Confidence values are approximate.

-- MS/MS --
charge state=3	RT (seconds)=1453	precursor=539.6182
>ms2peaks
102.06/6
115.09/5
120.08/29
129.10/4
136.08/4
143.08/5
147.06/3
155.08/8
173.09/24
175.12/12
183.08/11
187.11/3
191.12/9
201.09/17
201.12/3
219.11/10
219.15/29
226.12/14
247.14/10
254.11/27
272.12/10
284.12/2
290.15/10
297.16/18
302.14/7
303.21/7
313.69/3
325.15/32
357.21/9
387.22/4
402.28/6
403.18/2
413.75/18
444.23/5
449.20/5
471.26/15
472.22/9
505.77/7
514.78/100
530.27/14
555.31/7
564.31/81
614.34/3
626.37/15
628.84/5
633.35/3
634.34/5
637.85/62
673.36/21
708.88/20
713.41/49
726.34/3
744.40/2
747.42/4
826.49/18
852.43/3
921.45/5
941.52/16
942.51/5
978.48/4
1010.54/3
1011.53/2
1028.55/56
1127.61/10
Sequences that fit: {"EAAAFVSDISSHVKR": "99%"}
Monoisotopic mass: 1615.8318 Da; Precursor error: +0.6 ppm; Intensity explained: 88%; Cleavages seen: 13 of 14; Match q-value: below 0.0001; Species: Akkermansia muciniphila; Observed mass: 1615.833 Da; Order not shown by the fragments: S11-H12
Fragment assignments: 175.12 y1, 303.21 y2, 402.28 y3, 626.37 y5, 313.69 y5++, 713.41 y6, 357.21 y6++, 826.49 y7, 413.75 y7++, 941.52 y8, 471.26 y8++, 1028.55 y9, 514.78 y9++, 1127.61 y10, 564.31 y10++, 637.85 y11++, 673.36 y12++, 708.88 y13++, 744.40 y14++, 201.09 b2, 272.12 b3, 1010.54 y9-H2O, 1011.53 y9-NH3, 505.77 y9-H2O++, 555.31 y10-H2O++, 628.84 y11-H2O++, 183.08 b2-H2O, 254.11 b3-H2O, 325.15 b4-H2O, 472.22 b5-H2O, 102.06 a1, 173.09 a2, 115.09 internal AA-CO, 143.08 internal AA, 187.11 internal VS, 191.12 internal AF-CO, 201.12 internal IS, 219.11 internal AF, 219.15 internal FV-CO, 247.14 internal FV, 284.12 internal VSD-H2O, 290.15 internal AAF, 302.14 internal VSD, 403.18 internal SDIS, 449.20 internal FVSD, 120.08 Imm-F

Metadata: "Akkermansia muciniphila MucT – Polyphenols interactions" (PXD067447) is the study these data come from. The biological material was derived from Akkermansia muciniphila ATCC BAA-835. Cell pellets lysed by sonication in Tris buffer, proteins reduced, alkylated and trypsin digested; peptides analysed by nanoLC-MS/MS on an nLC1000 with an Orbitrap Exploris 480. Sample conditions: strain: MucT (ATCC BAA-835); material: cells; medium: basal medium; treatment: vehicle control; time: 21 h. Protease used: trypsin. Instrument: Orbitrap Exploris 480; fragmentation: HCD.